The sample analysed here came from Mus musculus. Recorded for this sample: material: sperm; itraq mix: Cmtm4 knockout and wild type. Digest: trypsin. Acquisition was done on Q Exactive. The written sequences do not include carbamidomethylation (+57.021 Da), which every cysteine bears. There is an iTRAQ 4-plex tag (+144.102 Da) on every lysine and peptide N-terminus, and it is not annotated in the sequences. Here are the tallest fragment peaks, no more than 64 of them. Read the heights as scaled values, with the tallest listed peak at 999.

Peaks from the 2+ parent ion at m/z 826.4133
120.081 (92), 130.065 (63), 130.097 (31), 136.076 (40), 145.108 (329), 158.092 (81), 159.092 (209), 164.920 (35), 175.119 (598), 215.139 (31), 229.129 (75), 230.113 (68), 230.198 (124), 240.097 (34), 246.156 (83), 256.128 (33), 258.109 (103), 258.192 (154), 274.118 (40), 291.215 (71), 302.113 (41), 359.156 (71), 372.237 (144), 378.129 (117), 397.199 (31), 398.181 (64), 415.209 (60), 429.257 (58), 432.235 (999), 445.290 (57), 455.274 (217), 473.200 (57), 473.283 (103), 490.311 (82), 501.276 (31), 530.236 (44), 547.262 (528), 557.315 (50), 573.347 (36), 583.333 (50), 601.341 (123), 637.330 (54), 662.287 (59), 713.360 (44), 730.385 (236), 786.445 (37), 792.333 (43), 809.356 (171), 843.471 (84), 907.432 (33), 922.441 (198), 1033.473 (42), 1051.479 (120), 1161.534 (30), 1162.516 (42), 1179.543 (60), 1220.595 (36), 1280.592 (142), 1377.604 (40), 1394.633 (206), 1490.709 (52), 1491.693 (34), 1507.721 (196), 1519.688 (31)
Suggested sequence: LNTQEIFDDWAR, probability 99%
Formula: C71[13C]3H110N19[15N]O23
Precursor error: -0.2 ppm
Explained intensity: 85%
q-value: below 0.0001
Order taken from the database: none
Matched peaks: 432.235 is y3+ | 175.119 is y1+ | 547.262 is y4+ | 145.108 is intact tag | 730.385 is b5+ | 455.274 is b3-H2O+ | 159.092 is immonium W | 1394.633 is y11+ | 922.441 is y7+ | 809.356 is y6+ | 258.192 is b1+ | 372.237 is b2+ | 1280.592 is y10+ | 230.198 is a1+ | 601.341 is b4+ | 1051.479 is y8+ | 378.129 is int. FDD | 473.283 is b3+ | 258.109 is int. QE | 120.081 is immonium F | 843.471 is b6+ | 246.156 is y2+ | 158.092 is y1-NH3+ | 229.129 is y2-NH3+ | 359.156 is int. TQE | 230.113 is int. TQ | 415.209 is y3-NH3+ | 1179.543 is y9+ | 662.287 is y5+ | 473.200 is int. NTQE | 445.290 is a3+ | 583.333 is b4-H2O+ | 530.236 is y4-NH3+ | 713.360 is b5-NH3+ | 792.333 is y6-NH3+ | 1162.516 is y9-NH3+ | 1033.473 is y8-H2O+ | 302.113 is int. DW | 1377.604 is y11-NH3+ | 274.118 is int. DW-CO | 573.347 is a4+ | 1220.595 is b9+ | 240.097 is int. QE-H2O | 1161.534 is y9-H2O+